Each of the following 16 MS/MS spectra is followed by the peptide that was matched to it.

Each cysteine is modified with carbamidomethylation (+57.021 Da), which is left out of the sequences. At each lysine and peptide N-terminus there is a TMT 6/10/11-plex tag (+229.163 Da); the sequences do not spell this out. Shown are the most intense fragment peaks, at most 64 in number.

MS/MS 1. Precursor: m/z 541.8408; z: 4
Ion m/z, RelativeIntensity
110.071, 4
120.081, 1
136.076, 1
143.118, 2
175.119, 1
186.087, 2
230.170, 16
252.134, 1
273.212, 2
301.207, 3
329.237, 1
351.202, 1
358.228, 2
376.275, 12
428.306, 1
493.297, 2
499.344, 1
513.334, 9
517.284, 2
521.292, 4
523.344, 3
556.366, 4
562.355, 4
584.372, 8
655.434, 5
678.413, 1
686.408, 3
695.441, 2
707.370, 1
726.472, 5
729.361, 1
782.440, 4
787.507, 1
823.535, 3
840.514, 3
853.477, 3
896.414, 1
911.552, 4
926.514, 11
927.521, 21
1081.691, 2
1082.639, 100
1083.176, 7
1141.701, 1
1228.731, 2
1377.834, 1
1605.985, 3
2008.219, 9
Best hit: EAKPSIGSLPPKPR - 90%
Mass error: -0.3 ppm
Bonds covered: 5 of 13
What each peak is: 175.119 y1, 823.535 y5, 1377.834 y11, 787.507 b3, 1141.701 b7, 1228.731 b8, 230.170 tag ion

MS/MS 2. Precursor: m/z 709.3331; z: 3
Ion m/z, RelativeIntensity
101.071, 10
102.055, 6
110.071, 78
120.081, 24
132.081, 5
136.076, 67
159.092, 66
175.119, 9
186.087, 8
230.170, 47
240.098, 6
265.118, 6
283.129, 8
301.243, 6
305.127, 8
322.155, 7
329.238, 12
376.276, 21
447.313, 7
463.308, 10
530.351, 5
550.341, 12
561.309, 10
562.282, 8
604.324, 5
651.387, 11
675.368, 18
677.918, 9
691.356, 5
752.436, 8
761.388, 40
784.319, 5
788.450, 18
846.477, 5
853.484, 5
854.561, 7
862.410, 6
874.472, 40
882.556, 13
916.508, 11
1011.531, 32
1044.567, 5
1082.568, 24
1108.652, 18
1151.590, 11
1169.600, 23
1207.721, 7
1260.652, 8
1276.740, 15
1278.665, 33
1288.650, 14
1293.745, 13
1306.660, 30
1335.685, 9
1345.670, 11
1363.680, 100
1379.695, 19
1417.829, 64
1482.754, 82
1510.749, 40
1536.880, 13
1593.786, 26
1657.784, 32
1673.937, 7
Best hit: TTEEALHASHGFM[Oxidation]WYT - 98%
Mass error: -0.1 ppm
Bonds covered: 11 of 15
What each peak is: 283.129 y2, 561.309 b3, 761.388 b5, 874.472 b6, 1011.531 b7, 1082.568 b8, 1169.600 b9, 1306.660 b10, 1363.680 b11, 1510.749 b12, 1657.784 b13, 102.055 y1-H2O, 265.118 y2-H2O, 1151.590 b9-H2O, 1288.650 b10-H2O, 1345.670 b11-H2O, 1593.786 b13-CH4SO, 846.477 a6, 1278.665 a10, 1335.685 a11, 1482.754 a12, 110.071 Imm-H, 120.081 Imm-F, 136.076 Imm-Y, 159.092 Imm-W, 230.170 tag ion

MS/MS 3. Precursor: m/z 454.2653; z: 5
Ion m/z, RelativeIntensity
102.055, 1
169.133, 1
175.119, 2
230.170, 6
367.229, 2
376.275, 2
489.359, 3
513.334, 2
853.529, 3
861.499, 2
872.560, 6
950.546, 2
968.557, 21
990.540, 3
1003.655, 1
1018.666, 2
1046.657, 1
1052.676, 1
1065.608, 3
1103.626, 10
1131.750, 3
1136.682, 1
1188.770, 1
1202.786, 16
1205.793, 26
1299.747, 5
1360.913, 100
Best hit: HEKDPVLEKEAER - 99%
Mass error: +0.5 ppm
Bonds covered: 8 of 12
What each peak is: 175.119 y1, 861.499 y5, 990.540 y6, 1103.626 y7, 1299.747 y9, 367.229 b1, 853.529 b3, 968.557 b4, 1065.608 b5, 950.546 b4-H2O, 102.055 Imm-E, 230.170 tag ion

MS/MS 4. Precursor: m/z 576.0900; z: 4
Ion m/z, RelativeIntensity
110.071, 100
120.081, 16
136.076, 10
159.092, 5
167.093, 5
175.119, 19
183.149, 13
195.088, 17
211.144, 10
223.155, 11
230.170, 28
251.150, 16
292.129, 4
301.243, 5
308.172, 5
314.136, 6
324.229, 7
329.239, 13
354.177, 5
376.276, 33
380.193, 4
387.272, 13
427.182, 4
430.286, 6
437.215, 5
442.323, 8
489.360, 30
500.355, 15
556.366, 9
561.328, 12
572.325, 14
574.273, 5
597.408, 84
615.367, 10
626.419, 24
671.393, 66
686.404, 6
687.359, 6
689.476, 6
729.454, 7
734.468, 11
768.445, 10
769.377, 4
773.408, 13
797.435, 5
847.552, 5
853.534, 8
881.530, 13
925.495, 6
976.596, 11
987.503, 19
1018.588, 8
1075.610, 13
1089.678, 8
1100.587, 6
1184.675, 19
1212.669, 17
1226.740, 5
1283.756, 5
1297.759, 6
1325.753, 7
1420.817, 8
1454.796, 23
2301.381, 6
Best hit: VINDPIHGHIELHPLLVR - 99%
Mass error: -0.5 ppm
Bonds covered: 16 of 17
What each peak is: 175.119 y1, 387.272 y3, 500.355 y4, 597.408 y5, 734.468 y6, 847.552 y7, 976.596 y8, 1089.678 y9, 1226.740 y10, 1283.756 y11, 1420.817 y12, 329.239 b1, 442.323 b2, 556.366 b3, 671.393 b4, 768.445 b5, 881.530 b6, 1018.588 b7, 1075.610 b8, 1212.669 b9, 1325.753 b10, 1454.796 b11, 301.243 a1, 853.534 a6, 1184.675 a9, 1297.759 a10, 167.093 int HG-CO, 183.149 int PI-CO, 195.088 int HG, 211.144 int PI, 223.155 int IH-CO, 251.150 int IH, 308.172 int IHG, 324.229 int PLL, 380.193 int HIE, 437.215 int GHIE, 110.071 Imm-H, 230.170 tag ion

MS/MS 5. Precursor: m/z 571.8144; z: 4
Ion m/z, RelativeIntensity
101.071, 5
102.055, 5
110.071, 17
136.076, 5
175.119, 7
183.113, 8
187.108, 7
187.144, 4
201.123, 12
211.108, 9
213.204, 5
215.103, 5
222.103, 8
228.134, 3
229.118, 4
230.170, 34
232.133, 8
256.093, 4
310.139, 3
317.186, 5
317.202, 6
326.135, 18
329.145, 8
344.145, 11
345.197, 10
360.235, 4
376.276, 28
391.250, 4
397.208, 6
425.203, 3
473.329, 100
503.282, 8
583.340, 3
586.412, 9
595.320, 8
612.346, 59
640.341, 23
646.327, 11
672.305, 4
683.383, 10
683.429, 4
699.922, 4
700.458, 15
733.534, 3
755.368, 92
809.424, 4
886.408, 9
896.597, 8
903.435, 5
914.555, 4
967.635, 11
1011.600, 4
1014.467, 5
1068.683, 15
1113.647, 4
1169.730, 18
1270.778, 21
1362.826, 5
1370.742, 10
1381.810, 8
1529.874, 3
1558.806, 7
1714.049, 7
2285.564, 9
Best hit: SWHDMQTTTAYKK - 99%
Mass error: -0.2 ppm
Bonds covered: 12 of 12
What each peak is: 376.276 y1, 733.534 y2, 896.597 y3, 967.635 y4, 1068.683 y5, 1169.730 y6, 1270.778 y7, 699.922 y8++, 1529.874 y9, 317.202 b1, 503.282 b2, 640.341 b3, 755.368 b4, 886.408 b5, 1014.467 b6, 1381.810 y8-NH3, 612.346 a3, 101.071 Imm-Q, 110.071 Imm-H, 136.076 Imm-Y, 230.170 tag ion

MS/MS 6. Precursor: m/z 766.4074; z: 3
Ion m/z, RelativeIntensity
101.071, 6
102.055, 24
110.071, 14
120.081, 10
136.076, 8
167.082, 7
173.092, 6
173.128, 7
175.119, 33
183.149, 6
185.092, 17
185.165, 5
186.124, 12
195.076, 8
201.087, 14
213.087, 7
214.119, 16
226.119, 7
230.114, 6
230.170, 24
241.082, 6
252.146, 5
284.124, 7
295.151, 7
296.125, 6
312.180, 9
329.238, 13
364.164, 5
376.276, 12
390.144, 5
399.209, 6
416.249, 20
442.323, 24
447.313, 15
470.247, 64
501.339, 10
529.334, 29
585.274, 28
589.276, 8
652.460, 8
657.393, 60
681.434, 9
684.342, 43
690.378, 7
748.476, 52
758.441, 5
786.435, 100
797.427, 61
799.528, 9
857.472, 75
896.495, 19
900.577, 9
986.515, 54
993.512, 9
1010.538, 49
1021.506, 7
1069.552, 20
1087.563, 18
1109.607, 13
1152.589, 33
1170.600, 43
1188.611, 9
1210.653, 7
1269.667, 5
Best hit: WIQEAETTVNVLVDASHR - 99%
Mass error: -0.5 ppm
Bonds covered: 17 of 17
What each peak is: 175.119 y1, 312.180 y2, 399.209 y3, 470.247 y4, 585.274 y5, 684.342 y6, 797.427 y7, 896.495 y8, 1010.538 y9, 1109.607 y10, 1210.653 y11, 416.249 b1, 529.334 b2, 657.393 b3, 786.435 b4, 857.472 b5, 986.515 b6, 1087.563 b7, 1188.611 b8, 295.151 y2-NH3, 993.512 y9-NH3, 1069.552 b7-H2O, 1170.600 b8-H2O, 1269.667 b9-H2O, 501.339 a2, 758.441 a4, 173.092 int EA-CO, 186.124 int VN-CO, 201.087 int EA, 214.119 int VN, 101.071 Imm-Q, 102.055 Imm-E, 110.071 Imm-H, 230.170 tag ion

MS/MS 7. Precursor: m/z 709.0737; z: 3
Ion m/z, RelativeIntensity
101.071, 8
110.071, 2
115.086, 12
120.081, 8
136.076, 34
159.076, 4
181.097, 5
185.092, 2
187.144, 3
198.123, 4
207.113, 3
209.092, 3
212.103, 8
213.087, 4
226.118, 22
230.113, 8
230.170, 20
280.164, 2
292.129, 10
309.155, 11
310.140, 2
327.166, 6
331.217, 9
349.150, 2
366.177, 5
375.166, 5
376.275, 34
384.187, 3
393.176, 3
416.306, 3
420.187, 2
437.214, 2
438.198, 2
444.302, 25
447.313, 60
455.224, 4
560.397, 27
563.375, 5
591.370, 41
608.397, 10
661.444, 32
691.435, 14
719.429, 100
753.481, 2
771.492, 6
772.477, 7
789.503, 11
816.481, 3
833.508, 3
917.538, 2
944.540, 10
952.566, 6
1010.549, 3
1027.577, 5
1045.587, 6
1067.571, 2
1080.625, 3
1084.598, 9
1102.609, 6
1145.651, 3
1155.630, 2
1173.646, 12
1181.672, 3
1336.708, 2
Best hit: TLFQPQTGAYQTLAK - 99%
Mass error: +0.4 ppm
Bonds covered: 14 of 14
What each peak is: 376.275 y1, 447.313 y2, 560.397 y3, 661.444 y4, 789.503 y5, 952.566 y6, 1080.625 y8, 1181.672 y9, 331.217 b1, 444.302 b2, 591.370 b3, 719.429 b4, 816.481 b5, 944.540 b6, 1045.587 b7, 1102.609 b8, 1173.646 b9, 1336.708 b10, 771.492 y5-H2O, 772.477 y5-NH3, 1027.577 b7-H2O, 1084.598 b8-H2O, 1155.630 b9-H2O, 416.306 a2, 563.375 a3, 691.435 a4, 1145.651 a9, 159.076 int TG, 198.123 int QP-CO, 212.103 int QT-H2O, 226.118 int QP, 230.113 int QT, 292.129 int YQ, 309.155 int PQT-H2O, 327.166 int PQT, 375.166 int YQT-H2O, 384.187 int PQTG, 393.176 int YQT, 420.187 int GAYQ, 455.224 int QPQT, 101.071 Imm-Q, 120.081 Imm-F, 136.076 Imm-Y, 230.170 tag ion

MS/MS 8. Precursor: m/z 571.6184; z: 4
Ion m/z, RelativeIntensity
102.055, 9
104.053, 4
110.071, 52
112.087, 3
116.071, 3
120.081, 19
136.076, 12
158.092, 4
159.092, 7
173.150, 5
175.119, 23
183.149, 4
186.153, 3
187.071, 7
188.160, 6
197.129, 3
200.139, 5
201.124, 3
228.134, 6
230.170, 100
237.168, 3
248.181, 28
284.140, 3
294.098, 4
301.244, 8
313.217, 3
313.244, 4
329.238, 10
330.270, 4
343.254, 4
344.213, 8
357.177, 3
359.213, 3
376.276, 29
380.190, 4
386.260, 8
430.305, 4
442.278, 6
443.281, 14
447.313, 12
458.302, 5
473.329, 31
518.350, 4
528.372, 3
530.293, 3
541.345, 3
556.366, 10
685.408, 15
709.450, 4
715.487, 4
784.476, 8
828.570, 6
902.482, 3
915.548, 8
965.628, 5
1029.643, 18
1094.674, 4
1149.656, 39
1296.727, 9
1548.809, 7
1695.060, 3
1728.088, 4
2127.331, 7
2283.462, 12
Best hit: VNLEVIKPWITKR - 99%
Mass error: -0.1 ppm
Bonds covered: 7 of 12
What each peak is: 175.119 y1, 1029.643 y6, 1728.088 y10, 329.238 b1, 443.281 b2, 556.366 b3, 685.408 b4, 784.476 b5, 158.092 y1-NH3, 301.244 a1, 528.372 a3, 2283.462 parent, 102.055 Imm-E, 112.087 Imm-R-NH3, 159.092 Imm-W, 230.170 tag ion

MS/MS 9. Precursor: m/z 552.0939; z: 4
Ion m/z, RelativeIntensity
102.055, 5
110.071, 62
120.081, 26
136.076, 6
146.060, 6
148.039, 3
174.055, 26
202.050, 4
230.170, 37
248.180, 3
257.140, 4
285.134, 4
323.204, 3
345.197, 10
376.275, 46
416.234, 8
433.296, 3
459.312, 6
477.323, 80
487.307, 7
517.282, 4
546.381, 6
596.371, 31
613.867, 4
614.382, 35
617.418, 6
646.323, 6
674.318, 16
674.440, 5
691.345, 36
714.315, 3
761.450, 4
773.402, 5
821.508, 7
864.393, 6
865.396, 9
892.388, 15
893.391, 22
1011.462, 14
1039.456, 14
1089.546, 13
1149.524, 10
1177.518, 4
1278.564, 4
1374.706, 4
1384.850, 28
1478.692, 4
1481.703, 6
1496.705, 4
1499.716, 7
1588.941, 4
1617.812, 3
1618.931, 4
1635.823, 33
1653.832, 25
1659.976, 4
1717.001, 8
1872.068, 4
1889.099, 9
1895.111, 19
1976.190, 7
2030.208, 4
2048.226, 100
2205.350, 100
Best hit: KGGGGPKDFGAGLK - 90%
Mass error: +0.6 ppm
Bonds covered: 7 of 13
What each peak is: 376.275 y1, 546.381 y3, 617.418 y4, 674.440 y5, 821.508 y6, 1618.931 y13, 1384.850 b8, 1588.941 b10, 1659.976 b11, 1717.001 b12, 2205.350 parent, 120.081 Imm-F, 230.170 tag ion

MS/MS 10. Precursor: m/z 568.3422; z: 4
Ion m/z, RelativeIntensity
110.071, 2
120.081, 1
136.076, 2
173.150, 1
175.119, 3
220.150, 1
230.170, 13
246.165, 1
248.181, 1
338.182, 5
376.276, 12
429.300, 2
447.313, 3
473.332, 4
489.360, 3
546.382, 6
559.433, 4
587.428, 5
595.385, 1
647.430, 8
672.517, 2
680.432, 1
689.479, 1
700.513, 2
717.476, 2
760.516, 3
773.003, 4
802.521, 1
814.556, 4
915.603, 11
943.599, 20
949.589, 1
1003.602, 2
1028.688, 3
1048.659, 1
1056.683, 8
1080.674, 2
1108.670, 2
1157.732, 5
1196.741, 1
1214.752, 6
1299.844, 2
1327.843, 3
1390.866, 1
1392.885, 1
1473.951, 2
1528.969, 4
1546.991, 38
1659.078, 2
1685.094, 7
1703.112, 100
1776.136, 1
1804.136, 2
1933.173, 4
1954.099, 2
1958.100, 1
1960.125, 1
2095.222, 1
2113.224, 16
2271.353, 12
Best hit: KQSFVLKEGVEYR - 90%
Mass error: -0.3 ppm
Bonds covered: 7 of 12
What each peak is: 175.119 y1, 338.182 y2, 587.428 b1, 802.521 b3, 949.589 b4, 1048.659 b5, 1804.136 b10, 1933.173 b11, 559.433 a1, 1776.136 a10, 120.081 Imm-F, 136.076 Imm-Y, 230.170 tag ion

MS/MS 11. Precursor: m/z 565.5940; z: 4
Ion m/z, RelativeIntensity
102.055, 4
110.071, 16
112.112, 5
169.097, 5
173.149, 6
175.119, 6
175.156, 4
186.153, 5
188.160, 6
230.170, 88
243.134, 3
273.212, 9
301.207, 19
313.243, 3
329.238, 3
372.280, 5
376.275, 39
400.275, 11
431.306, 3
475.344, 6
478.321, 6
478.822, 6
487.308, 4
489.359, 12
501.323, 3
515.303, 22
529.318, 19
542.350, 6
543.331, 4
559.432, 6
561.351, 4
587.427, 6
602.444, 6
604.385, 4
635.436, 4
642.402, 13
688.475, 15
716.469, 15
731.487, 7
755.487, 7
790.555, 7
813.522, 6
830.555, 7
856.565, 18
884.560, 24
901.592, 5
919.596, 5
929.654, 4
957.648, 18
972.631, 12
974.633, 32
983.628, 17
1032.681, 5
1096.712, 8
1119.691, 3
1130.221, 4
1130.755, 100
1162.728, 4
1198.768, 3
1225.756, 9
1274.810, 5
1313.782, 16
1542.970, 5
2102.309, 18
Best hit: TGVLKPGSDTLQEVK - 90%
Mass error: +0.6 ppm
Bonds covered: 6 of 14
What each peak is: 376.275 y1, 475.344 y2, 604.385 y3, 487.308 b3, 957.648 b5, 1313.782 b9, 929.654 a5, 102.055 Imm-E, 230.170 tag ion

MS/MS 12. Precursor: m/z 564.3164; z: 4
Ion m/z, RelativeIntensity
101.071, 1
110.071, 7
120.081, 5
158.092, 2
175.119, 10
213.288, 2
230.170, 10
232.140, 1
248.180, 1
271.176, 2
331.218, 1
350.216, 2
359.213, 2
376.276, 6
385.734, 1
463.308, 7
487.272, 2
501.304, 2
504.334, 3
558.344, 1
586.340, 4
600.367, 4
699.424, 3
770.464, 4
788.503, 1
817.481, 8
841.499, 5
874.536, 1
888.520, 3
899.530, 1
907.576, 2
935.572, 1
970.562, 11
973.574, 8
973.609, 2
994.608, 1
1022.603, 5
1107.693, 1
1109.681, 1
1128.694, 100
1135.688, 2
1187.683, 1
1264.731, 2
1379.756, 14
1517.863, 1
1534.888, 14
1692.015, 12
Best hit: KSNFSLEDFQHSK - 99%
Mass error: +0.1 ppm
Bonds covered: 9 of 12
What each peak is: 376.276 y1, 463.308 y2, 600.367 y3, 788.503 b3, 935.572 b4, 1022.603 b5, 1135.688 b6, 1264.731 b7, 1379.756 b8, 907.576 a4, 994.608 a5, 1107.693 a6, 101.071 Imm-Q, 110.071 Imm-H, 120.081 Imm-F, 230.170 tag ion

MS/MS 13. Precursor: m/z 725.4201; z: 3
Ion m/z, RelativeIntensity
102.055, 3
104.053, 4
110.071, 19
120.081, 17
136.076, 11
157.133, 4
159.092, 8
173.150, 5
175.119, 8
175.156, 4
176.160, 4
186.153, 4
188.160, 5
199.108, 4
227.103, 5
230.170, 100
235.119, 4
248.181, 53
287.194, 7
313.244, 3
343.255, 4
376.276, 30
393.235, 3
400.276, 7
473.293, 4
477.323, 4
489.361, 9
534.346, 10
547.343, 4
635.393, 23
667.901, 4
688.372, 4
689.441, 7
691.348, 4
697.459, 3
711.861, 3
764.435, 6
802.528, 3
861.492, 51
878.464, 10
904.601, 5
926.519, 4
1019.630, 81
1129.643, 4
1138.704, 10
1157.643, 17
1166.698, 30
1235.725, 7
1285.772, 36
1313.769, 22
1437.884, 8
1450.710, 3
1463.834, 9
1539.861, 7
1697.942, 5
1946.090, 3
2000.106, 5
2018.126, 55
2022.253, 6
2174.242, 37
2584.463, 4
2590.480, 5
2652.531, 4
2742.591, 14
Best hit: GLFKDFFPETGTK - 99%
Mass error: -0.3 ppm
Bonds covered: 12 of 12
What each peak is: 376.276 y1, 477.323 y2, 534.346 y3, 635.393 y4, 764.435 y5, 861.492 y6, 287.194 b1, 400.276 b2, 547.343 b3, 904.601 b4, 1019.630 b5, 1166.698 b6, 1313.769 b7, 1539.861 b9, 1697.942 b11, 1138.704 a6, 1285.772 a7, 2174.242 parent, 102.055 Imm-E, 120.081 Imm-F, 230.170 tag ion

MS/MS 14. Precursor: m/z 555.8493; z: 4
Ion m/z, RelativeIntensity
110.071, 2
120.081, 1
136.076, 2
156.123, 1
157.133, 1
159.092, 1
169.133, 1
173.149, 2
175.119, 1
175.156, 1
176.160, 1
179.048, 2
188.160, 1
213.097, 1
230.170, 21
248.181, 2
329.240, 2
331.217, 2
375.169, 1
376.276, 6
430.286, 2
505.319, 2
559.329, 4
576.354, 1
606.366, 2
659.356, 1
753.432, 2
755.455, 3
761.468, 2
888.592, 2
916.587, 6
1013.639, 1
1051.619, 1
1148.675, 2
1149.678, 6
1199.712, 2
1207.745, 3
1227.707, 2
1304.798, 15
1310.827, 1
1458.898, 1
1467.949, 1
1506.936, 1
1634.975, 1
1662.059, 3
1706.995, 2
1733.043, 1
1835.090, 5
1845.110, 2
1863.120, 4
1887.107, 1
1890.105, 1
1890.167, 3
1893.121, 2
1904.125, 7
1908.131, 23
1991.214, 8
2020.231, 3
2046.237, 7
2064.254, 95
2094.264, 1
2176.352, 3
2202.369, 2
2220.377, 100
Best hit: TVEKPPKFTEK - 90%
Mass error: -0.9 ppm
Bonds covered: 9 of 10
What each peak is: 376.276 y1, 505.319 y2, 606.366 y3, 753.432 y4, 1207.745 y6, 1304.798 y7, 1662.059 y8, 1890.167 y10, 331.217 b1, 430.286 b2, 559.329 b3, 916.587 b4, 1013.639 b5, 1467.949 b7, 1845.110 b10, 888.592 a4, 2220.377 parent, 120.081 Imm-F, 230.170 tag ion

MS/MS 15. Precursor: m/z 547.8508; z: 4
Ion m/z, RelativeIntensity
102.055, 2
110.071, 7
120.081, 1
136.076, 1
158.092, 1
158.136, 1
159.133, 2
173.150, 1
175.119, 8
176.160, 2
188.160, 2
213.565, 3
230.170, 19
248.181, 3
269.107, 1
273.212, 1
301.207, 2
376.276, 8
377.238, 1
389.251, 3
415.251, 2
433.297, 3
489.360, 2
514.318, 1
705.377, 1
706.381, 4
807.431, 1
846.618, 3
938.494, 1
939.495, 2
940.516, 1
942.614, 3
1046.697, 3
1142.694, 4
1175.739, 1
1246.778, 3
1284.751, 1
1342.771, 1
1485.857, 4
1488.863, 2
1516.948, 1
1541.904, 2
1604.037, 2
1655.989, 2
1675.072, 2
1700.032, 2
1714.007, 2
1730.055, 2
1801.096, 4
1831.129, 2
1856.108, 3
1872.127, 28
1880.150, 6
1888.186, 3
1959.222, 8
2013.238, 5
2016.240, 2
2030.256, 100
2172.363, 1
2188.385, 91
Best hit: ANVAKAEAEKIK - 90%
Mass error: -1.0 ppm
Bonds covered: 10 of 11
What each peak is: 376.276 y1, 489.360 y2, 846.618 y3, 1046.697 y5, 1175.739 y6, 1246.778 y7, 1604.037 y8, 1675.072 y9, 1888.186 y11, 301.207 b1, 415.251 b2, 514.318 b3, 942.614 b5, 1142.694 b7, 1342.771 b9, 1700.032 b10, 273.212 a1, 2188.385 parent, 102.055 Imm-E, 230.170 tag ion

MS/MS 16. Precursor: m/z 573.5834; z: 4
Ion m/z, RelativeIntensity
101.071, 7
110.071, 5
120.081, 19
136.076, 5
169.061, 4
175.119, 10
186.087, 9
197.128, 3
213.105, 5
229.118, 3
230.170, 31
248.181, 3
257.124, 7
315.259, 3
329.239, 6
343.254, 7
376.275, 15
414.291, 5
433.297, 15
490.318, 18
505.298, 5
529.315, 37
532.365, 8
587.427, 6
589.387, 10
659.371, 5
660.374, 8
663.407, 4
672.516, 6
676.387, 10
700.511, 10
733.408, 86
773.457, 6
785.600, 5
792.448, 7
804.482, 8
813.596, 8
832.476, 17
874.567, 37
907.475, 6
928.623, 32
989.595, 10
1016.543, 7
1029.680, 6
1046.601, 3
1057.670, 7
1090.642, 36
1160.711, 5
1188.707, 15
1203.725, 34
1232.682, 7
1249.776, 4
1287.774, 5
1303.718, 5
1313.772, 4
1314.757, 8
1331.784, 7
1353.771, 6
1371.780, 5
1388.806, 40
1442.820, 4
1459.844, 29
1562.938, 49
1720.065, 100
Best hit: LADFGVAGQLTDTQIKR - 99%
Mass error: -0.3 ppm
Bonds covered: 13 of 16
What each peak is: 175.119 y1, 874.567 y5, 989.595 y6, 1090.642 y7, 1203.725 y8, 1331.784 y9, 1388.806 y10, 1459.844 y11, 343.254 b1, 414.291 b2, 529.315 b3, 676.387 b4, 733.408 b5, 832.476 b6, 1313.772 y9-H2O, 1314.757 y9-NH3, 1371.780 y10-NH3, 1442.820 y11-NH3, 315.259 a1, 804.482 a6, 186.087 int GQ, 257.124 int AGQ, 101.071 Imm-Q, 120.081 Imm-F, 230.170 tag ion

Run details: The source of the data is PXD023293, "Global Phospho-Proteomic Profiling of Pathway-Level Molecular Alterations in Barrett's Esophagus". The sample was prepared from Homo sapiens. Digestion: trypsin. For these measurements the instrument was Q Exactive HF-X. Peaks come from MaxQuant's processed lists, in which most multiply charged fragments are given as 1+.